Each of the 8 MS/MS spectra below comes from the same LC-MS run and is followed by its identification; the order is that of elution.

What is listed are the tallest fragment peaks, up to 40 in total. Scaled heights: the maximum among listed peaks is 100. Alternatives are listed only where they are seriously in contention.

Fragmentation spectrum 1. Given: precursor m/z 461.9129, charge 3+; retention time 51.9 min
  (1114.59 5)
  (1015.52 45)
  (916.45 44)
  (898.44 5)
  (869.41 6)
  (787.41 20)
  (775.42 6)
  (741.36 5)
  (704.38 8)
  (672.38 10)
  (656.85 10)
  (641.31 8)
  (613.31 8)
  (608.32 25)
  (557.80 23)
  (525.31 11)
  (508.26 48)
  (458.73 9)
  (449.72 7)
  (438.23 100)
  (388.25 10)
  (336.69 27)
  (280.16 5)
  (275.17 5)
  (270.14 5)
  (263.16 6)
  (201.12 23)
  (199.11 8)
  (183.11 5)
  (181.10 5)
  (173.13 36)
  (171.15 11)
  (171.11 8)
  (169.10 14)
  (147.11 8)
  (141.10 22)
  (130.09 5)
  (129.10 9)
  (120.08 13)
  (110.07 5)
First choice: APTVVEDFHLQK (0.99)
Intensity explained: 92%
Peaks accounted for:
  (1114.59 5) = y9
  (1015.52 45) = y8
  (916.45 44) = y7
  (898.44 5) = y7-H2O
  (869.41 6) = n/a
  (787.41 20) = y6
  (775.42 6) = n/a
  (741.36 5) = n/a
  (704.38 8) = n/a
  (672.38 10) = y5
  (656.85 10) = y11++
  (641.31 8) = internal PTVVED
  (613.31 8) = n/a
  (608.32 25) = y10++
  (557.80 23) = y9++
  (525.31 11) = y4
  (508.26 48) = y8++
  (458.73 9) = y7++
  (449.72 7) = y7-H2O++
  (438.23 100) = y11+++
  (388.25 10) = y3
  (336.69 27) = y5++
  (280.16 5) = n/a
  (275.17 5) = y2
  (270.14 5) = b3
  (263.16 6) = y4++
  (201.12 23) = internal TV
  (199.11 8) = internal PT
  (183.11 5) = internal TV-H2O
  (181.10 5) = internal PT-H2O
  (173.13 36) = internal TV-CO
  (171.15 11) = n/a
  (171.11 8) = internal PT-CO
  (169.10 14) = b2
  (147.11 8) = y1
  (141.10 22) = a2
  (130.09 5) = y1-NH3
  (129.10 9) = y1-H2O
  (120.08 13) = F immonium
  (110.07 5) = H immonium

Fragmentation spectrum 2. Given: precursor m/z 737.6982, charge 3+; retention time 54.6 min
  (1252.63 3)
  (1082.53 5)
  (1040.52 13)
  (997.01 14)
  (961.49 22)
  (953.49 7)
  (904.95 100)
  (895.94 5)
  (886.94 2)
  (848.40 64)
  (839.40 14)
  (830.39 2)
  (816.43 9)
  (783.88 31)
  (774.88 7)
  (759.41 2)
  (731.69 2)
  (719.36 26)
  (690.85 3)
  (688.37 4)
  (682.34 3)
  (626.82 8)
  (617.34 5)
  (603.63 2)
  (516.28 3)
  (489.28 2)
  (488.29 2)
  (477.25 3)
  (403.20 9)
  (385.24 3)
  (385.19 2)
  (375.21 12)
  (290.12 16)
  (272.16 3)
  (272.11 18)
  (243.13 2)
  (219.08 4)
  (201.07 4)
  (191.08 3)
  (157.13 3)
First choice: MSAILEEGQGLEHGAAGATVNR (0.99)
Intensity explained: 98%
Peaks accounted for:
  (1252.63 3) = y13
  (1082.53 5) = y11
  (1040.52 13) = y21++
  (997.01 14) = y20++
  (961.49 22) = y19++
  (953.49 7) = y10
  (904.95 100) = y18++
  (895.94 5) = y18-H2O++
  (886.94 2) = n/a
  (848.40 64) = y17++
  (839.40 14) = y17-H2O++
  (830.39 2) = n/a
  (816.43 9) = y9
  (783.88 31) = y16++
  (774.88 7) = y16-H2O++
  (759.41 2) = y8
  (731.69 2) = parent-H2O+++
  (719.36 26) = y15++
  (690.85 3) = y14++
  (688.37 4) = y7
  (682.34 3) = y14-NH3++
  (626.82 8) = y13++
  (617.34 5) = y6
  (603.63 2) = n/a
  (516.28 3) = b5
  (489.28 2) = y4
  (488.29 2) = a5
  (477.25 3) = y10++
  (403.20 9) = b4
  (385.24 3) = internal SAIL
  (385.19 2) = b4-H2O
  (375.21 12) = a4
  (290.12 16) = b3
  (272.16 3) = internal SAI
  (272.11 18) = b3-H2O
  (243.13 2) = internal LE
  (219.08 4) = b2
  (201.07 4) = b2-H2O
  (191.08 3) = a2
  (157.13 3) = n/a

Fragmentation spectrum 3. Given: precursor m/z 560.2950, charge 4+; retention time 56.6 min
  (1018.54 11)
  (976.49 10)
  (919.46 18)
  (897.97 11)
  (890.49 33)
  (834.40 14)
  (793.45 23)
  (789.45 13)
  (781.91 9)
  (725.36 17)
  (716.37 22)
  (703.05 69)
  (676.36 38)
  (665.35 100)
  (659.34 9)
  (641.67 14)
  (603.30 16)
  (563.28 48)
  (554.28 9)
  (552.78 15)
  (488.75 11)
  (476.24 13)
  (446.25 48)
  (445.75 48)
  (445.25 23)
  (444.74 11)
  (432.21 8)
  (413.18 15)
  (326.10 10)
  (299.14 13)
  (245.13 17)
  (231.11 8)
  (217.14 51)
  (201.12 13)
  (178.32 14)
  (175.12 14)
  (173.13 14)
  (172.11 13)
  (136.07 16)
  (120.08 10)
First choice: MLAQSDRPAHIQTLISSVDR (0.99)
Intensity explained: 70%
Peaks accounted for:
  (1018.54 11) = y9
  (976.49 10) = n/a
  (919.46 18) = n/a
  (897.97 11) = y16++
  (890.49 33) = y8
  (834.40 14) = n/a
  (793.45 23) = n/a
  (789.45 13) = y7
  (781.91 9) = b14++
  (725.36 17) = b13++
  (716.37 22) = b13-H2O++
  (703.05 69) = y19+++
  (676.36 38) = y6
  (665.35 100) = y18+++
  (659.34 9) = n/a
  (641.67 14) = y17+++
  (603.30 16) = n/a
  (563.28 48) = y5
  (554.28 9) = b10++
  (552.78 15) = n/a
  (488.75 11) = n/a
  (476.24 13) = y4
  (446.25 48) = y8++ isotope
  (445.75 48) = y8++
  (445.25 23) = n/a
  (444.74 11) = n/a
  (432.21 8) = n/a
  (413.18 15) = n/a
  (326.10 10) = n/a
  (299.14 13) = n/a
  (245.13 17) = b2
  (231.11 8) = n/a
  (217.14 51) = a2
  (201.12 13) = internal IS
  (178.32 14) = n/a
  (175.12 14) = y1
  (173.13 14) = internal IS-CO
  (172.11 13) = n/a
  (136.07 16) = n/a
  (120.08 10) = n/a

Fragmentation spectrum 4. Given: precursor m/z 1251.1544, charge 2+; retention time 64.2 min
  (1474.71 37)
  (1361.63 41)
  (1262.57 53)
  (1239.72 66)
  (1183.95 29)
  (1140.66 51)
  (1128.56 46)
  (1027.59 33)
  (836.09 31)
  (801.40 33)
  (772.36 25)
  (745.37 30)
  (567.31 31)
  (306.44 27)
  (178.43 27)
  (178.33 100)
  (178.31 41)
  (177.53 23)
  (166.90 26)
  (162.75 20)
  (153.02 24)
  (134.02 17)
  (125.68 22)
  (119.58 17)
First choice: MKHVAAYLLLVSAGNTSPSAEDVK (0.90)
Intensity explained: 50%
Peaks accounted for:
  (1474.71 37) = y15
  (1361.63 41) = y14
  (1262.57 53) = y13
  (1239.72 66) = b11
  (1183.95 29) = n/a
  (1140.66 51) = b10
  (1128.56 46) = b22++
  (1027.59 33) = b9
  (836.09 31) = n/a
  (801.40 33) = b7
  (772.36 25) = n/a
  (745.37 30) = y7
  (567.31 31) = b5
  (306.44 27) = n/a
  (178.43 27) = n/a
  (178.33 100) = n/a
  (178.31 41) = n/a
  (177.53 23) = n/a
  (166.90 26) = n/a
  (162.75 20) = n/a
  (153.02 24) = n/a
  (134.02 17) = n/a
  (125.68 22) = n/a
  (119.58 17) = n/a

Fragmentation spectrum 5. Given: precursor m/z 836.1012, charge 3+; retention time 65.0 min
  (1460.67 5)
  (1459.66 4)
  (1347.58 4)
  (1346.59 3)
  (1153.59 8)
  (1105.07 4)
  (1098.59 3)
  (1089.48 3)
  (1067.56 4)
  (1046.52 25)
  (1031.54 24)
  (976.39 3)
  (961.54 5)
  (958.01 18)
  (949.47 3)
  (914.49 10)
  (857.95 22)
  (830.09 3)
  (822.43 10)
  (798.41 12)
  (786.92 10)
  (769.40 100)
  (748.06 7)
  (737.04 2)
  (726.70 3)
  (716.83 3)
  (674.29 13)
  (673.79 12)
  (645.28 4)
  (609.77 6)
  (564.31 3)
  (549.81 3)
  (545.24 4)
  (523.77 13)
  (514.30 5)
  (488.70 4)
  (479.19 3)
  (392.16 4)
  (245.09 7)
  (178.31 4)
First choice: ISPM[Oxidation]FSIAAGFGNVHGVYKPGNVK (0.90)
Intensity explained: 64%
Peaks accounted for:
  (1460.67 5) = n/a
  (1459.66 4) = n/a
  (1347.58 4) = n/a
  (1346.59 3) = n/a
  (1153.59 8) = y22++
  (1105.07 4) = y21++
  (1098.59 3) = n/a
  (1089.48 3) = n/a
  (1067.56 4) = n/a
  (1046.52 25) = n/a
  (1031.54 24) = y20++
  (976.39 3) = n/a
  (961.54 5) = y9
  (958.01 18) = y19++
  (949.47 3) = n/a
  (914.49 10) = y18++
  (857.95 22) = y17++
  (830.09 3) = parent-H2O+++
  (822.43 10) = y16++
  (798.41 12) = y23+++
  (786.92 10) = y15++
  (769.40 100) = y22+++
  (748.06 7) = n/a
  (737.04 2) = y21+++
  (726.70 3) = n/a
  (716.83 3) = n/a
  (674.29 13) = n/a
  (673.79 12) = n/a
  (645.28 4) = n/a
  (609.77 6) = n/a
  (564.31 3) = n/a
  (549.81 3) = y10++
  (545.24 4) = n/a
  (523.77 13) = n/a
  (514.30 5) = y5
  (488.70 4) = n/a
  (479.19 3) = internal SPM[Oxidation]F
  (392.16 4) = internal PM[Oxidation]F
  (245.09 7) = n/a
  (178.31 4) = n/a

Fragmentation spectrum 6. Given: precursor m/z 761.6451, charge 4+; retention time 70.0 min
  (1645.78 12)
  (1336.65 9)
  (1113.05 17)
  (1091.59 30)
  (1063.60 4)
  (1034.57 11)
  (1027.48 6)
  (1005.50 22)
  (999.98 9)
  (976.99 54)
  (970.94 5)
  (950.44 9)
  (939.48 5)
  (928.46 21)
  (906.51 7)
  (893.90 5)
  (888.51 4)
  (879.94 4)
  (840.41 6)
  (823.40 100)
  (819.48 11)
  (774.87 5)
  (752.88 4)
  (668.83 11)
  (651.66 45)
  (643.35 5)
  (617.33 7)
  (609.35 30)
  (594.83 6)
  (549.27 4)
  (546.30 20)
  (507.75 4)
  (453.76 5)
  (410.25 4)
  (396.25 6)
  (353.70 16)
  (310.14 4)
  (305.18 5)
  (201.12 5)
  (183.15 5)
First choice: ARPLGNPLSQGPPLPPDPYHVATFSETGK (0.99)
Intensity explained: 90%
Peaks accounted for:
  (1645.78 12) = y15
  (1336.65 9) = y12
  (1113.05 17) = y21++
  (1091.59 30) = b11
  (1063.60 4) = a11
  (1034.57 11) = b10
  (1027.48 6) = n/a
  (1005.50 22) = y19++
  (999.98 9) = n/a
  (976.99 54) = y18++
  (970.94 5) = n/a
  (950.44 9) = n/a
  (939.48 5) = y9
  (928.46 21) = y17++
  (906.51 7) = b9
  (893.90 5) = n/a
  (888.51 4) = b9-H2O
  (879.94 4) = y16++
  (840.41 6) = y8
  (823.40 100) = y15++
  (819.48 11) = b8
  (774.87 5) = y14++
  (752.88 4) = n/a
  (668.83 11) = y12++
  (651.66 45) = y18+++
  (643.35 5) = b13++
  (617.33 7) = internal PPLPPD
  (609.35 30) = b6
  (594.83 6) = b12++
  (549.27 4) = y15+++
  (546.30 20) = b11++
  (507.75 4) = n/a
  (453.76 5) = b9++
  (410.25 4) = b8++
  (396.25 6) = n/a
  (353.70 16) = b7++
  (310.14 4) = internal PPD
  (305.18 5) = y3
  (201.12 5) = internal LS
  (183.15 5) = n/a

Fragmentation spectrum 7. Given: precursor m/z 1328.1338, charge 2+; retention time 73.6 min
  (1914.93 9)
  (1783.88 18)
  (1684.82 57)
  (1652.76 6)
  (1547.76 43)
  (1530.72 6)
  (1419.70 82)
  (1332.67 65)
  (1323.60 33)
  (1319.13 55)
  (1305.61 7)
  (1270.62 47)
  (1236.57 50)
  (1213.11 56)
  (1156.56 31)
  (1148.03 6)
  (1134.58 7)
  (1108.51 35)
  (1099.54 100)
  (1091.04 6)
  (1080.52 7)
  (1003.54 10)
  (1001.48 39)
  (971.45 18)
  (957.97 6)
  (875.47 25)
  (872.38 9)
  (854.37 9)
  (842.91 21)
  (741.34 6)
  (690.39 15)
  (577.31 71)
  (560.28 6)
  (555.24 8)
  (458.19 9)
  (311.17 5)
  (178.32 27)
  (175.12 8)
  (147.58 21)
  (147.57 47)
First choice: DDINPVSMVHQSPTMQGQLPGFTR (0.99)
Intensity explained: 89%
Peaks accounted for:
  (1914.93 9) = y17
  (1783.88 18) = y16
  (1684.82 57) = y15
  (1652.76 6) = n/a
  (1547.76 43) = y14
  (1530.72 6) = y14-NH3
  (1419.70 82) = y13
  (1332.67 65) = y12
  (1323.60 33) = b12
  (1319.13 55) = parent-H2O++
  (1305.61 7) = n/a
  (1270.62 47) = y23++
  (1236.57 50) = b11
  (1213.11 56) = y22++
  (1156.56 31) = y21++
  (1148.03 6) = n/a
  (1134.58 7) = y10
  (1108.51 35) = b10
  (1099.54 100) = y20++
  (1091.04 6) = y20-NH3++
  (1080.52 7) = n/a
  (1003.54 10) = y9
  (1001.48 39) = y18++
  (971.45 18) = b9
  (957.97 6) = y17++
  (875.47 25) = y8
  (872.38 9) = b8
  (854.37 9) = b8-H2O
  (842.91 21) = y15++
  (741.34 6) = b7
  (690.39 15) = y6
  (577.31 71) = y5
  (560.28 6) = y5-NH3
  (555.24 8) = b5
  (458.19 9) = b4
  (311.17 5) = internal NPV
  (178.32 27) = n/a
  (175.12 8) = y1
  (147.58 21) = n/a
  (147.57 47) = n/a

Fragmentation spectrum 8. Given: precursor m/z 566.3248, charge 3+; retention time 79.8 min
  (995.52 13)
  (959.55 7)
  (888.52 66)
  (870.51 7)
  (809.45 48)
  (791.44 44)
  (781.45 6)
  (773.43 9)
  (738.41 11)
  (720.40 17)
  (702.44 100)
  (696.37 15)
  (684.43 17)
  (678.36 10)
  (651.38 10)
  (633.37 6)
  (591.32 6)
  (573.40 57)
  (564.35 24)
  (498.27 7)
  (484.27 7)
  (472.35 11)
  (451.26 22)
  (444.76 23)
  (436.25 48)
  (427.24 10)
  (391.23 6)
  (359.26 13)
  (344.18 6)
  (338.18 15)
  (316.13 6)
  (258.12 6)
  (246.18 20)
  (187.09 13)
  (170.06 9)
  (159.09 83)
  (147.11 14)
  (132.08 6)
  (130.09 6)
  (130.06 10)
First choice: LSHLISSAWETLIVK (0.99)
Intensity explained: 88%
Peaks accounted for:
  (995.52 13) = b9
  (959.55 7) = y8
  (888.52 66) = y7
  (870.51 7) = y7-H2O
  (809.45 48) = b8
  (791.44 44) = b8-H2O
  (781.45 6) = a8
  (773.43 9) = n/a
  (738.41 11) = b7
  (720.40 17) = b7-H2O
  (702.44 100) = y6
  (696.37 15) = n/a
  (684.43 17) = y6-H2O
  (678.36 10) = n/a
  (651.38 10) = b6
  (633.37 6) = b6-H2O
  (591.32 6) = n/a
  (573.40 57) = y5
  (564.35 24) = b5
  (498.27 7) = b9++
  (484.27 7) = n/a
  (472.35 11) = y4
  (451.26 22) = b4
  (444.76 23) = y7++
  (436.25 48) = y7-NH3++
  (427.24 10) = n/a
  (391.23 6) = n/a
  (359.26 13) = y3
  (344.18 6) = internal ETL
  (338.18 15) = b3
  (316.13 6) = internal WE
  (258.12 6) = internal AW
  (246.18 20) = y2
  (187.09 13) = n/a
  (170.06 9) = n/a
  (159.09 83) = W immonium
  (147.11 14) = y1
  (132.08 6) = n/a
  (130.09 6) = y1-NH3
  (130.06 10) = n/a

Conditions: The study covers Yarrowia lipolytica and Rhodotorula toruloides. Sample conditions: strain: IFO0880; material: cells; method: label-free data-dependent acquisition, Orbitrap Fusion Lumos. The sample was digested using trypsin. Fragmentation was carried out by HCD.